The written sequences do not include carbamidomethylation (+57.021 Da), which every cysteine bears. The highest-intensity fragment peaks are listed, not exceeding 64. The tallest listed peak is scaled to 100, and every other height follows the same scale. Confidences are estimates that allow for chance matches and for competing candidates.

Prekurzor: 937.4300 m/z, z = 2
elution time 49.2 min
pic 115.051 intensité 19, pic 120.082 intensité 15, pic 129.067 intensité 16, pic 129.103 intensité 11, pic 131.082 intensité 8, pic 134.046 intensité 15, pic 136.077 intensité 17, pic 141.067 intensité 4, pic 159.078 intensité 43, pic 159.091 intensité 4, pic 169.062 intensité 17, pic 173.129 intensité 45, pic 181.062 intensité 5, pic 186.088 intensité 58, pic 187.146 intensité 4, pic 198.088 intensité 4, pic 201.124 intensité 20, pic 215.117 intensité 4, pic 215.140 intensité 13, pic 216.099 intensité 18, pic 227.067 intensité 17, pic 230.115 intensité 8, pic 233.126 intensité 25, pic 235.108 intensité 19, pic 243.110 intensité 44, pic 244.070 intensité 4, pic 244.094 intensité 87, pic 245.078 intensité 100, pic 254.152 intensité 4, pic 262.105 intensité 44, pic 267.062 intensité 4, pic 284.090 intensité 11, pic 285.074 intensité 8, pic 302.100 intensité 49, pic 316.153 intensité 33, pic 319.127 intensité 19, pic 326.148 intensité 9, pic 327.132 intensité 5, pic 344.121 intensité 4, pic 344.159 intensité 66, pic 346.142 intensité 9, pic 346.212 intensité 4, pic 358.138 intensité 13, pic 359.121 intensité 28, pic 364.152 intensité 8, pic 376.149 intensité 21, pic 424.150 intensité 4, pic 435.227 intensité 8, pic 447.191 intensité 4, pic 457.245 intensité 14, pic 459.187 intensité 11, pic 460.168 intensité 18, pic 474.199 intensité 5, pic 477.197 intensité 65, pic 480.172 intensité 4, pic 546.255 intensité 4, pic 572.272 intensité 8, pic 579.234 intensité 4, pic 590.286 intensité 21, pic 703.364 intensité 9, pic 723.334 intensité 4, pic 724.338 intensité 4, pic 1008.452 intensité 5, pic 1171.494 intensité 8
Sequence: TVDFTQDSNYLLTGGQD
ID confidence: secure
PTMs: none
Calculated mass: 1872.8378 Da
Error: +4.1 ppm
Share of listed intensity explained: 81%
Cleavages seen: 9 of 16
Protein: Serine-threonine kinase receptor-associated protein (STRAP, Q9Y3F4)
Residues the ladder does not order: T1-V2, F4-Y10
Interpreted peaks:
pic 115.051 intensité 19 = int GG, pic 120.082 intensité 15 = imm F, pic 129.067 intensité 16 = unknown, pic 129.103 intensité 11 = unknown, pic 131.082 intensité 8 = int TG-28, pic 134.046 intensité 15 = y1, pic 136.077 intensité 17 = imm Y, pic 141.067 intensité 4 = int TG-18, pic 159.078 intensité 43 = int TG, pic 159.091 intensité 4 = unknown, pic 169.062 intensité 17 = unknown, pic 173.129 intensité 45 = a2, pic 181.062 intensité 5 = unknown, pic 186.088 intensité 58 = int GQ, pic 187.146 intensité 4 = int LT-28, pic 198.088 intensité 4 = int TGG-18, pic 201.124 intensité 20 = b2, pic 215.117 intensité 4 = unknown, pic 215.140 intensité 13 = int LT, pic 216.099 intensité 18 = int TGG, pic 227.067 intensité 17 = unknown, pic 230.115 intensité 8 = int TQ, pic 233.126 intensité 25 = unknown, pic 235.108 intensité 19 = unknown, pic 243.110 intensité 44 = int GGQ, pic 244.070 intensité 4 = unknown, pic 244.094 intensité 87 = y2-18, pic 245.078 intensité 100 = y2-17, pic 254.152 intensité 4 = unknown, pic 262.105 intensité 44 = y2, pic 267.062 intensité 4 = unknown, pic 284.090 intensité 11 = unknown, pic 285.074 intensité 8 = unknown, pic 302.100 intensité 49 = y3-17, pic 316.153 intensité 33 = b3, pic 319.127 intensité 19 = y3, pic 326.148 intensité 9 = unknown, pic 327.132 intensité 5 = unknown, pic 344.121 intensité 4 = unknown, pic 344.159 intensité 66 = int TGGQ, pic 346.142 intensité 9 = int DFT-18, pic 346.212 intensité 4 = unknown, pic 358.138 intensité 13 = y4-18, pic 359.121 intensité 28 = y4-17, pic 364.152 intensité 8 = int DFT, pic 376.149 intensité 21 = y4, pic 424.150 intensité 4 = unknown, pic 435.227 intensité 8 = unknown, pic 447.191 intensité 4 = unknown, pic 457.245 intensité 14 = unknown, pic 459.187 intensité 11 = y5-18, pic 460.168 intensité 18 = y5-17, pic 474.199 intensité 5 = unknown, pic 477.197 intensité 65 = y5, pic 480.172 intensité 4 = int DSNY, pic 546.255 intensité 4 = b5-18, pic 572.272 intensité 8 = y6-18, pic 579.234 intensité 4 = unknown, pic 590.286 intensité 21 = y6, pic 703.364 intensité 9 = y7, pic 723.334 intensité 4 = unknown, pic 724.338 intensité 4 = unknown, pic 1008.452 intensité 5 = unknown, pic 1171.494 intensité 8 = b10

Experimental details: The material is from Homo sapiens. Spectra were acquired by HCD fragmentation.